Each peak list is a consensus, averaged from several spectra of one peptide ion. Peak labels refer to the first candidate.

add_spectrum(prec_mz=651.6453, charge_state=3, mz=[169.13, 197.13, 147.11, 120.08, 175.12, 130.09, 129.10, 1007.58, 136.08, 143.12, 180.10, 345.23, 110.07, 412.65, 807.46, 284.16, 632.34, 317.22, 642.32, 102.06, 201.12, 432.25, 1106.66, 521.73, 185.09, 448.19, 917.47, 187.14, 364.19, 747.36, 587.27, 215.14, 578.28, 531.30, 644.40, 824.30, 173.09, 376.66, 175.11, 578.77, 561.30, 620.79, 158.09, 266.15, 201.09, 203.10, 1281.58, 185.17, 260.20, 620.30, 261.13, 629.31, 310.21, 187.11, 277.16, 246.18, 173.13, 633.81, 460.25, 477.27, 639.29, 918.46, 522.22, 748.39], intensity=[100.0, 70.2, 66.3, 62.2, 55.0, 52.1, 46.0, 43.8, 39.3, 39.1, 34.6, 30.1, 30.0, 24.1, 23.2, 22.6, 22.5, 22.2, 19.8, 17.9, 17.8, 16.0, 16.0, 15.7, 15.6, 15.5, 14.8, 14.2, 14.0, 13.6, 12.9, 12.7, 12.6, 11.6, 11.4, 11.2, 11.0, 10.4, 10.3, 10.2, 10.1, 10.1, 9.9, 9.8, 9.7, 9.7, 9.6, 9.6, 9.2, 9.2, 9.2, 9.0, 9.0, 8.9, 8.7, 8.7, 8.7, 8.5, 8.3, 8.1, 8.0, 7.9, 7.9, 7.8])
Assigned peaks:
  175.12 y1
  345.23 y3
  460.25 y4
  561.30 y5
  632.34 y6
  747.36 y7
  917.47 y9
  824.30 b7
  158.09 y1-NH3
  143.12 a2
  102.06 imm. E
  918.46 y9 M+1
Candidates: {"VAEEIEDIVGIDATDAVR + a potassium ion in place of a proton (+37.956 Da) (site open)": "90%"}

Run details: Organism of origin: Escherichia coli. The technique used to fragment the peptides was HCD.